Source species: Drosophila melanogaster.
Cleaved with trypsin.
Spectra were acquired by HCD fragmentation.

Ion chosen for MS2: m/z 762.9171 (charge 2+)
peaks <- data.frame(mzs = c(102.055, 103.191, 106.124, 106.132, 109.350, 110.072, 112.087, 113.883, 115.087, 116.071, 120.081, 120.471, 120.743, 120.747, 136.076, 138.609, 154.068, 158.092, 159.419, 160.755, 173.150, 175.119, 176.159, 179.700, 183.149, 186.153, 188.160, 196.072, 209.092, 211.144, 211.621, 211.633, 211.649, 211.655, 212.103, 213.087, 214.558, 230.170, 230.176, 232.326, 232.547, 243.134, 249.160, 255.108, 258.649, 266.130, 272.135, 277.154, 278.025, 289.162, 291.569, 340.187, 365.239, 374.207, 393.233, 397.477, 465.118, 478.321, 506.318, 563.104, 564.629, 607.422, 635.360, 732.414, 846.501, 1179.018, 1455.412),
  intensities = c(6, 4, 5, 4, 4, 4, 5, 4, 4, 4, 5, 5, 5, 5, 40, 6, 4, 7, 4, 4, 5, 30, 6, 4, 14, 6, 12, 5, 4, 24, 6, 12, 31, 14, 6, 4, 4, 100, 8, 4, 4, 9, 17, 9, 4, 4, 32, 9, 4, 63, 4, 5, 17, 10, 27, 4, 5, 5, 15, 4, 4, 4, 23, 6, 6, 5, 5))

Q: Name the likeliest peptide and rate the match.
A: {"(+229.16)-YLEPLYIDNR": "very strong, 99%"}

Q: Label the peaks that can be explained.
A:
| m/z | ion |
|---|---|
| 102.055 | E immonium |
| 112.087 | R-NH3 immonium |
| 136.076 | Y immonium |
| 158.092 | y1-NH3 |
| 175.119 | y1 |
| 230.170 | whole tag |
| 272.135 | y2-NH3 |
| 289.162 | y2 |
| 340.187 | LEP internal |
| 365.239 | a1 |
| 374.207 | PLY internal |
| 393.233 | b1 |
| 478.321 | a2 |
| 506.318 | b2 |
| 635.360 | b3 |
| 732.414 | b4 |

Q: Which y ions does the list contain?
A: y1 and y2.

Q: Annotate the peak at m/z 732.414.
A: The annotation at m/z 732.414 is b4, which stands for the first 4 residues (YLEP), charge 1+.